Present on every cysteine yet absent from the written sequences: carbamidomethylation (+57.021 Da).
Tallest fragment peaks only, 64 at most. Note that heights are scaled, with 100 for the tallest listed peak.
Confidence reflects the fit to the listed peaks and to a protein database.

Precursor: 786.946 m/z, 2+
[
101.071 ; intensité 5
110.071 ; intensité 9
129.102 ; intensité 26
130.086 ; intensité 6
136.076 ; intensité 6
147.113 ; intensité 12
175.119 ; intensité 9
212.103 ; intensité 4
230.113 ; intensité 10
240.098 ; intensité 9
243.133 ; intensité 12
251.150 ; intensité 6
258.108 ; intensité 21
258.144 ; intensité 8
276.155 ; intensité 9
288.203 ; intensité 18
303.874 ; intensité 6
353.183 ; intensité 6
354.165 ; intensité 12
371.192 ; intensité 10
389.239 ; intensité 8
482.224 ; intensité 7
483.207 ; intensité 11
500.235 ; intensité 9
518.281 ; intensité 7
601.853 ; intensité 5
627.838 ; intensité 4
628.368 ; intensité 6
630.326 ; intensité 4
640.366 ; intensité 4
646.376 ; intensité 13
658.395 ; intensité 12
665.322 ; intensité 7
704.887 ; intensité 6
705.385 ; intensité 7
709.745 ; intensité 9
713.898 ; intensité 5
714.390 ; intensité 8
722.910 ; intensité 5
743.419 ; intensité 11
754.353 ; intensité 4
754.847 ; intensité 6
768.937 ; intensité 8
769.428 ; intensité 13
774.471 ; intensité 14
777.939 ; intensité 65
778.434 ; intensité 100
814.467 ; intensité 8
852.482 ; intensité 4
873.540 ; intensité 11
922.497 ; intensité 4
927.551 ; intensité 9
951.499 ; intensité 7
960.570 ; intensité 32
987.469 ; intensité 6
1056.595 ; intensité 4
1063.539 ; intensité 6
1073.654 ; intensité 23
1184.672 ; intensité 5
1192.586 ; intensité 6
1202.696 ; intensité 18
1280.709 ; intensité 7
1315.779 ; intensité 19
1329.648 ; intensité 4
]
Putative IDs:
- QELELSVKKELEK, 99%
PTMs: none
Backbone bonds with an ion: 12 of 12
Protein match: UTP--glucose-1-phosphate uridylyltransferase (UGP2, Q16851)
Protein positions: 26-38
Species: Homo sapiens
Stretches of unproven order: none
Peaks accounted for: [(101.07, "a1"), (129.10, "y1-H2O"), (130.09, "y1-NH3"), (147.11, "y1"), (230.11, "a2"), (240.10, "b2-H2O"), (243.13, "internal EL"), (258.11, "b2"), (258.14, "y2-H2O"), (276.16, "y2"), (353.18, "b3-H2O"), (354.17, "b3-NH3"), (371.19, "b3"), (389.24, "y3"), (482.22, "b4-H2O"), (483.21, "b4-NH3"), (500.24, "b4"), (518.28, "y4"), (601.85, "y10^2+"), (628.37, "y5-H2O"), (640.37, "b11-H2O^2+"), (646.38, "y5"), (658.40, "y11^2+"), (704.89, "b12-H2O^2+"), (705.39, "b12-NH3^2+"), (713.90, "b12^2+"), (722.91, "y12^2+"), (774.47, "y6"), (777.94, "precursor-H2O^2+"), (778.43, "precursor-NH3^2+"), (873.54, "y7"), (960.57, "y8"), (1073.65, "y9"), (1202.70, "y10"), (1280.71, "b11-NH3"), (1315.78, "y11")]

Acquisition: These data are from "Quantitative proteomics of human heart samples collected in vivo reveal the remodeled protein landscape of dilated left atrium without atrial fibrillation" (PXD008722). Species sampled: Homo sapiens. Sample details: material: right atrium biopsy; clinical group: mitral valve regurgitation; fraction: 12. Digest: trypsin. Acquired on Q Exactive with HCD.